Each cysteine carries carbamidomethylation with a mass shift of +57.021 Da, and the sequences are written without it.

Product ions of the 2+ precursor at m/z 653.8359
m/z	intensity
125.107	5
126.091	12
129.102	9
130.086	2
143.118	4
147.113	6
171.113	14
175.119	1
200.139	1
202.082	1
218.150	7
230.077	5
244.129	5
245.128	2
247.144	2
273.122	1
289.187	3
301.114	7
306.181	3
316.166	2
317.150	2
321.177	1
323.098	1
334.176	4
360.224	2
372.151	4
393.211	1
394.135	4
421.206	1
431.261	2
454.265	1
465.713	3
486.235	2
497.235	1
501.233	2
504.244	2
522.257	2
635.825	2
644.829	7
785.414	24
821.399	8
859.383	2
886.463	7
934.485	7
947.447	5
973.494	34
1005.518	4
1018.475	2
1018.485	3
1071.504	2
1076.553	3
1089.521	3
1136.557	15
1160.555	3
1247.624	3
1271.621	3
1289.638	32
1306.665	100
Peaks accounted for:
  129.10 y1-H2O
  130.09 y1-NH3
  143.12 a1
  147.11 y1
  171.11 b1
  200.14 y2-H2O
  218.15 y2
  289.19 y3
  306.18 a2
  316.17 b2-H2O
  317.15 b2-NH3
  334.18 b2
  360.22 y4
  393.21 y8++
  421.21 b3
  431.26 y5
  465.71 b8-NH3++
  497.24 int(PEQAA)
  501.23 b9-NH3++
  504.24 b4-H2O
  522.26 b4
  644.83 prec-H2O++
  785.41 y8
  859.38 b7-NH3
  886.46 y9
  947.45 b8
  973.49 y10
  1018.49 b9
  1071.50 b10-H2O
  1089.52 b10
  1136.56 y11
  1160.56 b11
  1306.67 prec
First choice: (+42.01)-KYSTPEQAAAAK, probability 0.90
Calculated mass: 1305.6565 Da
Precursor error: +0.6 ppm
Explained intensity: 70%
Backbone bonds with an ion: 9 of 11
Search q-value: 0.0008
Neutral mass: 1305.657 Da

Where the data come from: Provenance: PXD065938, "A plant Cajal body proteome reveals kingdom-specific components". Taxon: Nicotiana benthamiana. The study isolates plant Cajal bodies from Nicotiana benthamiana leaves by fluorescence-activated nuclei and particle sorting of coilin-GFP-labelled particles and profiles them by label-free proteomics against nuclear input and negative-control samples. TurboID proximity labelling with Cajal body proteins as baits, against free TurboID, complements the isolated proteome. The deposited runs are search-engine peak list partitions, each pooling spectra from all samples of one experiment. Conditions of this sample: material: leaf nuclear fractions and isolated Cajal bodies; extract: fluorescence-activated sorted nuclei and particles, crosslink reversed; method: label-free, Orbitrap Exploris 480, top20 HCD; pooled peak list. Proteins were digested with trypsin. Charge deconvolution was applied to those fragments whose charge was readable.